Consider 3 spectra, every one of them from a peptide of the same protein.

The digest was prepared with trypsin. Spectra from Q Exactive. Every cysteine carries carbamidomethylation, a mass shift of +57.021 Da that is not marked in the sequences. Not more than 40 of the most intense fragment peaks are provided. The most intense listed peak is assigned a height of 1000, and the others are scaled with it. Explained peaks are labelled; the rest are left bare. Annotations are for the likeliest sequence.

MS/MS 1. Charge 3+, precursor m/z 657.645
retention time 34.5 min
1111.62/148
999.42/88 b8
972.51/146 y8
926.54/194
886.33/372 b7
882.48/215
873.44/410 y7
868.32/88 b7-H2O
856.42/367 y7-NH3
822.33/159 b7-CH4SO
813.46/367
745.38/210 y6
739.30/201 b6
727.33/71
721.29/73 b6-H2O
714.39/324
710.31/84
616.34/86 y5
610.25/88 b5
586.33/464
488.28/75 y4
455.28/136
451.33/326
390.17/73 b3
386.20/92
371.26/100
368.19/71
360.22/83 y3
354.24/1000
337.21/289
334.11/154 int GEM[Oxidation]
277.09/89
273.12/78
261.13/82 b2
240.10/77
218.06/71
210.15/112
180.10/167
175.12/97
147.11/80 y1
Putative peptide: LM[Oxidation]EYGEM[Oxidation]LVQEQQNVK (99%)

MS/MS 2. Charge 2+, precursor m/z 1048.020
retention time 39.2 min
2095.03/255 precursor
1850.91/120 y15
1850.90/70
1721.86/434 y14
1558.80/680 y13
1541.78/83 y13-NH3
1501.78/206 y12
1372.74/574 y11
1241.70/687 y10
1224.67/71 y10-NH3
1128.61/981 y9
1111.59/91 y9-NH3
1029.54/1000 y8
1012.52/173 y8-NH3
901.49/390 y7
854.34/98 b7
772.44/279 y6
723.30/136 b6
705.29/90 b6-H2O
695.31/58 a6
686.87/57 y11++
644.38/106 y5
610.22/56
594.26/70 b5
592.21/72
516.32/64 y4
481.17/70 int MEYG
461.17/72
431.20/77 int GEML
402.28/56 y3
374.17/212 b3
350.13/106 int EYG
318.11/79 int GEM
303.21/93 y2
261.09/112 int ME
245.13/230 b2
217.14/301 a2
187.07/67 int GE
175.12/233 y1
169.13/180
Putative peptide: LMEYGEMLVQEQQNVKR (99%)

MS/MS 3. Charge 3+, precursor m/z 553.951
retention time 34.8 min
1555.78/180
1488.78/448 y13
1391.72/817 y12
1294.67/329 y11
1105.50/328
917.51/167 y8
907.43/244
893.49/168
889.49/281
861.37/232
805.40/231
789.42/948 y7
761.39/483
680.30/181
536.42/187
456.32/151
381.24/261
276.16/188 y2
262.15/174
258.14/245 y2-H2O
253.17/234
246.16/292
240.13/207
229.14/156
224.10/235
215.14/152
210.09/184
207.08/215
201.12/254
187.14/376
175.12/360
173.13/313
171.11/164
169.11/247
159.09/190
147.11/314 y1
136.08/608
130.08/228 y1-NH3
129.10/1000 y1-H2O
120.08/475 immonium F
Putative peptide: NGPPTFEKPAMTIEK (99%)

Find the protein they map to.
Ribulose bisphosphate carboxylase/oxygenase activase, chloroplastic (LOC112286590, A9TBP0, Physcomitrium patens).

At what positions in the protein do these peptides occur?
NGPPTFEKPAMTIEK (378-392), LMEYGEMLVQEQQNVK (393-408), LMEYGEMLVQEQQNVKR (393-409).

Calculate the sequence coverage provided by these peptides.
In residues: 32 of 445, or 7%.